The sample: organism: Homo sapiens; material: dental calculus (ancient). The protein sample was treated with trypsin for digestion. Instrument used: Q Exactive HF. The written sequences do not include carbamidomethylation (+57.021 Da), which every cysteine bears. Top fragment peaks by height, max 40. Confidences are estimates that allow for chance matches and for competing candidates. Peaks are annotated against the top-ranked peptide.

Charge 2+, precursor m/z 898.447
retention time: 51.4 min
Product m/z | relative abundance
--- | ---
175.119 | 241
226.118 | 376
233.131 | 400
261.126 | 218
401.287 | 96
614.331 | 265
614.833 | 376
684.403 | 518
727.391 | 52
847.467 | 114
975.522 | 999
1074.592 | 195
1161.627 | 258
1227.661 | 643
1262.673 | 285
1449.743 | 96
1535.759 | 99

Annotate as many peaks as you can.
y1 +R 175.119
y6 684.403
y7 +Y 847.467
y9 +GA 975.522
y10 +V 1074.592
y11 +S 1161.627
y12 +T 1262.673
y15 +SGE 1535.759
b2 +M[Oxidation]L 261.126
a2 233.131

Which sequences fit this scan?
M[Oxidation]LSGETSVGAYPIEAVR
Chance of being right: 99%

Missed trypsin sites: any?
Zero missed sites.